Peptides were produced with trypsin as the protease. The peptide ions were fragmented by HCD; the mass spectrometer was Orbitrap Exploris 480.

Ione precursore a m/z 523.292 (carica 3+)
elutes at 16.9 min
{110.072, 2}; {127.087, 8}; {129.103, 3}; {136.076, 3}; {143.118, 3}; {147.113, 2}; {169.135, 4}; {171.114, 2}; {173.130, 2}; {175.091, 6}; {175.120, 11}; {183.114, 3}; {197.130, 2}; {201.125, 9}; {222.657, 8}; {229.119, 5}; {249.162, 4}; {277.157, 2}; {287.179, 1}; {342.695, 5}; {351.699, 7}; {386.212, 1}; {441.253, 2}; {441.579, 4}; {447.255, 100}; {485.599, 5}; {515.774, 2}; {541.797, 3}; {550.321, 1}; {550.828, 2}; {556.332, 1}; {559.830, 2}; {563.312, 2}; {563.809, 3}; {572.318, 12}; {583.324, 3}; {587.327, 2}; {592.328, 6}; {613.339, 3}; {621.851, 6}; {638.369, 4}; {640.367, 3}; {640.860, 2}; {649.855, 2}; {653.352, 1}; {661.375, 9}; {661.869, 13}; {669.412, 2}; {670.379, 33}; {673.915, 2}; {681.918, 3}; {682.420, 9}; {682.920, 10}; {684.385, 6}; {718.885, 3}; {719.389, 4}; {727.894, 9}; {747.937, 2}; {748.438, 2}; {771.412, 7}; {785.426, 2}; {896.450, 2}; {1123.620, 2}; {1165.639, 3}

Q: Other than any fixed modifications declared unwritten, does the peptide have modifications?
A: Nope.

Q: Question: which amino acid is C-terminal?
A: It is arginine (R).

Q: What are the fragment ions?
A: y1 at 175.120, y3 2+ at 222.657, y4 2+ at 287.179, y5 2+ at 351.699, y8 2+ at 515.774, y9 2+ at 572.318, y10 2+ at 621.851, y11 2+ at 670.379, y11 3+ at 447.255, y12 2+ at 727.894, y12 3+ at 485.599, b2 at 229.119, y5-H2O at 684.385, y5-H2O 2+ at 342.695, y9-H2O 2+ at 563.312, y9-NH3 2+ at 563.809, y10-NH3 2+ at 613.339, y11-H2O 2+ at 661.375, y11-NH3 2+ at 661.869, y12-H2O 2+ at 718.885, a2 at 201.125, internal PVIGRD at 638.369, y12-H2O 2+ isotope at 719.389

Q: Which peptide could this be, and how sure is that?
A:
* IDPVIGRDEEIRR [99%]